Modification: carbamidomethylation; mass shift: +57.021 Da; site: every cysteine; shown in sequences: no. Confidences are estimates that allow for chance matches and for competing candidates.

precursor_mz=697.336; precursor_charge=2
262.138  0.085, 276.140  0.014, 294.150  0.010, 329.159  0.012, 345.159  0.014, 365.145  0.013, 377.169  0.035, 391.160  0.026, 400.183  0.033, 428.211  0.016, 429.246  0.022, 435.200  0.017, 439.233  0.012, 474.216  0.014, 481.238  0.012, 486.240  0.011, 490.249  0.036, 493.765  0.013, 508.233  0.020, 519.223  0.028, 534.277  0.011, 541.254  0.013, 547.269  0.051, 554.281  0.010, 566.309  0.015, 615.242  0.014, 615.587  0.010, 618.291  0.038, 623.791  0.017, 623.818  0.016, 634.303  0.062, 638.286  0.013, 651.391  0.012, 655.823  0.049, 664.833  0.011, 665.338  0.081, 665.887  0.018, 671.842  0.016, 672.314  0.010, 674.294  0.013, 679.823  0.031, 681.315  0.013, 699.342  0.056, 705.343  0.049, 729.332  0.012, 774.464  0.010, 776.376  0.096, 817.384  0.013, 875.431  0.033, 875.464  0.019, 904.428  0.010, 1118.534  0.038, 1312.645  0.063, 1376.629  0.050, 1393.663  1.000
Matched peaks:
* 262.138 = y2
* 276.140 = b2
* 377.169 = y3
* 391.160 = b3
* 490.249 = y4
* 519.223 = b4
* 547.269 = y5
* 618.291 = b5
* 623.818 = y12++
* 634.303 = y6
* 665.338 = parent-CH4SO++
* 672.314 = b6-NH3
* 705.343 = y7
* 776.376 = y8
* 875.431 = y9
* 904.428 = b9
* 1118.534 = y11
* 1393.663 = parent
What it could be:
- M[Oxidation]KDQVAASGLDDK	99%
Mods: oxidation on M1; Calculated monoisotopic mass: 1392.6555 Da; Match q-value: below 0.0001; Organism: Brucella abortus; Observed mass: 1392.657 Da; Residues whose order the peaks leave open: D12-K13

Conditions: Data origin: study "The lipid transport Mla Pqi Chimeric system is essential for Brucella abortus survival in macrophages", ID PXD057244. Species of origin: Brucella abortus. Sample details: material: cell lysate; extract: Strep-tag affinity pull-down of MpcA (MagStrep XT beads). Proteins were proteolysed with trypsin. What were the spectra measured on? timsTOF Pro.